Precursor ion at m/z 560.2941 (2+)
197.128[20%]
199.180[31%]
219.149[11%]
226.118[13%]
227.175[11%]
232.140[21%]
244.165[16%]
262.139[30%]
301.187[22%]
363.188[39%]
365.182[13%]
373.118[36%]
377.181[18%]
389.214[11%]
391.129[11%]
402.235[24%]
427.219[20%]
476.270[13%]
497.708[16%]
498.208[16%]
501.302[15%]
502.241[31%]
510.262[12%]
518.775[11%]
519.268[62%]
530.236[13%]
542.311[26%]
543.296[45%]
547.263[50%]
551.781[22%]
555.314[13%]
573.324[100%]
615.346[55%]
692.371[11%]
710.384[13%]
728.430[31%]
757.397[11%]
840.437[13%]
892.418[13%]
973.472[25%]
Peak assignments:
573.324  y5
519.268  a5
547.263  b5
363.188  y3
262.139  y2
973.472  b9
551.781  parent-NH3^2
427.219  internal PLTD
197.128  a2
530.236  b5-NH3
476.270  y4
710.384  y6
555.314  y5-H2O
840.437  b8-H2O
692.371  y6-H2O
757.397  b7
Rank 1: [Gln->pyro-Glu]-QLANHPLTDK - very strong
Modifications: cyclisation to pyroglutamate on the N-terminus; Calculated mass: 1118.5720 Da; Error: +1.4 ppm; Matched intensity: 47%; Bond coverage: 6 of 9; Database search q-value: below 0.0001; Protein match: Probable transaldolase (tal, Q8KGF8); Position in protein: 199-208; Protein's organism: Chlorobaculum tepidum

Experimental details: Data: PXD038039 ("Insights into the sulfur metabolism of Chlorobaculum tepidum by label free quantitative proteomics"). Species sampled: Chlorobaculum tepidum TLS. Digest: trypsin. Peptides were fragmented with HCD.